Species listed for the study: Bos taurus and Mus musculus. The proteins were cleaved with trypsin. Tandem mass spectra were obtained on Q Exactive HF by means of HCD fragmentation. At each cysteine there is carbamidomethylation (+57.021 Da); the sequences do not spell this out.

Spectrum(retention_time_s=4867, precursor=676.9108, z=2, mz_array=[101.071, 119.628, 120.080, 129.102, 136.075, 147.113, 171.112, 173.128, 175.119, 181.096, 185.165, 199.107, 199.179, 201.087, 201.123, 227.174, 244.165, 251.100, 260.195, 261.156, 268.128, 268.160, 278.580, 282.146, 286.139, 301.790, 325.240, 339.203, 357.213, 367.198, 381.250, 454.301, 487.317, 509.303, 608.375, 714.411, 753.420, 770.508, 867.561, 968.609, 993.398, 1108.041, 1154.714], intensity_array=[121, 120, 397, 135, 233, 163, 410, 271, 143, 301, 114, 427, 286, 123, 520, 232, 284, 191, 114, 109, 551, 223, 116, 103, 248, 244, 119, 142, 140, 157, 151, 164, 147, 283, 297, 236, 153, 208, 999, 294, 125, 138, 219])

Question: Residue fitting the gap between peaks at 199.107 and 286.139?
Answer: Measured gap 87.032 versus residue mass 87.032: a match to serine (S).

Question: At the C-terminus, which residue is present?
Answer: Lysine (K).

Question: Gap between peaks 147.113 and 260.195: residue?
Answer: Observed difference: 113.082. Matching residue: leucine or isoleucine (L/I). Residue mass: 113.084.

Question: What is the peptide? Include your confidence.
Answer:
1. PTSVTPGLLQVLK [firm]

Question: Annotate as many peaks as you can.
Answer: {"imm Q": 101.071, "y1-18": 129.102, "y1": 147.113, "a2": 171.112, "internal-VT-28": 173.128, "b2-18": 181.096, "b2": 199.107, "internal-LL-28": 199.179, "internal-VT": 201.123, "internal-LL": 227.174, "y2": 260.195, "b3-18": 268.128, "b3": 286.139, "b4-18": 367.198, "internal-PGLL": 381.250, "internal-LLQV": 454.301, "y4": 487.317, "internal-PGLLQ": 509.303, "internal-PGLLQV": 608.375, "b8": 753.420, "y7": 770.508, "y8": 867.561, "y9": 968.609, "y11": 1154.714}